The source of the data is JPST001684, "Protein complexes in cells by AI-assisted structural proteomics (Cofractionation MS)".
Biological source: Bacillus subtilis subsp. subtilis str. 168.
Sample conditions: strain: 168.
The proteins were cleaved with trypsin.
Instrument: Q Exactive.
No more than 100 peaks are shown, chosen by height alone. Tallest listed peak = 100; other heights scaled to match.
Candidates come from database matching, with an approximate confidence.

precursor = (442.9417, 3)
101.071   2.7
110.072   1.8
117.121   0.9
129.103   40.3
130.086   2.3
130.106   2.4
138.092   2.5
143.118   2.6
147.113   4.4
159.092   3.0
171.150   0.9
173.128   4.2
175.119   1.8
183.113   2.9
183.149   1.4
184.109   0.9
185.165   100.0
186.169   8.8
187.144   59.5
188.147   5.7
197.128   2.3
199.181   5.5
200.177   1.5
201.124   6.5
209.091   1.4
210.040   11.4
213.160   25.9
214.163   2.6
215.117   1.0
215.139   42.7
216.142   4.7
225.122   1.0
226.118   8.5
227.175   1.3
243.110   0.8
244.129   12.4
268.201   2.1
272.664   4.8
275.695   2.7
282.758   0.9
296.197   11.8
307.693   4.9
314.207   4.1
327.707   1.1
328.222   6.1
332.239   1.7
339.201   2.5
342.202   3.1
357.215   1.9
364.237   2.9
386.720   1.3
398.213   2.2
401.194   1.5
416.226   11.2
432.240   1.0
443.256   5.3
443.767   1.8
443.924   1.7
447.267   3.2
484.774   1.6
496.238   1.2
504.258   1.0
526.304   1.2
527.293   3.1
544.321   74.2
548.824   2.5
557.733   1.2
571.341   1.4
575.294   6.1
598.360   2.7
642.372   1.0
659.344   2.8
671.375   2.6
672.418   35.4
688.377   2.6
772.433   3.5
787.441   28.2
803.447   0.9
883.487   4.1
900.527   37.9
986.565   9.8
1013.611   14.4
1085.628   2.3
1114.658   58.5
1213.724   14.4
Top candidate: IVTLLDKPSGRK
Estimated confidence: 0.99
Chemical formula: C59H107N17O17
Theoretical neutral mass: 1325.8031 Da
Backbone bonds with an ion: 9 of 11
Protein: Hypoxanthine-guanine phosphoribosyltransferase (hprT, P37472)
Location: 125-136
Stretches of unproven order: S9-R11
Annotated peaks: 129.103 y1-H2O, 130.086 y1-NH3, 130.106 y1-H2O isotope, 147.113 y1, 173.128 int(VT-CO), 183.113 int(VT-H2O), 185.165 a2, 186.169 a2 isotope, 187.144 int(TL-CO), 188.147 int(TL-CO) isotope, 197.128 int(TL-H2O), 199.181 int(LL-CO), 201.124 int(VT), 213.160 b2, 214.163 b2 isotope, 215.139 int(TL), 216.142 int(TL) isotope, 227.175 int(LL), 244.129 int(DK), 272.664 y5++, 296.197 b3-H2O, 314.207 b3, 327.707 y6-H2O++, 328.222 int(TLL), 342.202 int(LLD), 357.215 int(LDK), 398.213 int(PSGR), 447.267 y4, 527.293 y5-NH3, 544.321 y5, 548.824 y10-H2O++, 598.360 y11-H2O++, 672.418 y6, 787.441 y7, 900.527 y8, 1013.611 y9, 1114.658 y10, 1213.724 y11